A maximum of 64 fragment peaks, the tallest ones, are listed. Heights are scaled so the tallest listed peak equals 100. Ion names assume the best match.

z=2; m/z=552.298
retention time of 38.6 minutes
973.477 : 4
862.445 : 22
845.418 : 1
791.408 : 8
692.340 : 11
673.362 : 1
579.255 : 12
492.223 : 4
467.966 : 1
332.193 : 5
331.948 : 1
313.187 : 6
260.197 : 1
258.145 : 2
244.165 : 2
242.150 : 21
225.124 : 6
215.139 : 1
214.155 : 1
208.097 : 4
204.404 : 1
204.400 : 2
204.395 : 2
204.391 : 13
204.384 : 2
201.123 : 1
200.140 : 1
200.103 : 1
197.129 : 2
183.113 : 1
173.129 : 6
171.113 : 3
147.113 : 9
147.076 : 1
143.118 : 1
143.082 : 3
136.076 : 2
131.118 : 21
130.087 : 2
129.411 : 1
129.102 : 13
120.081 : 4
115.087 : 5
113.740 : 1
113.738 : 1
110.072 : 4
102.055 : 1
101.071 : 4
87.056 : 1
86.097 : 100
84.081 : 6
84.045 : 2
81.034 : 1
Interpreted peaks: 84.05 imm. Q-NH3; 84.08 imm. K-NH3; 86.10 imm. L/I; 101.07 imm. Q; 129.10 y1-H2O; 130.09 y1-NH3; 143.12 internal-AV-CO; 147.11 y1; 171.11 internal-AV; 173.13 internal-LS-CO; 183.11 internal-LS-H2O; 200.10 internal-QA; 201.12 internal-LS; 214.16 a2; 225.12 b2-NH3; 242.15 b2; 258.15 y2-NH3; 313.19 b3; 332.19 y3; 492.22 y4; 579.26 y5; 692.34 y6; 791.41 y7; 845.42 y8-NH3; 862.45 y8; 973.48 y9-NH3
First choice: IQAVLSC(+57.02)GQK
Confidence in the match: firm
Chemical formula: C46H82N14O15S | Explained intensity: 76% | Backbone bonds with an ion: 7 of 9 | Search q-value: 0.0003 | Measured neutral mass: 1102.581 Da | Order not fixed by the main ion series: I1-Q2, G8-Q9

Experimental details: The protease used was trypsin. MS used: Q Exactive.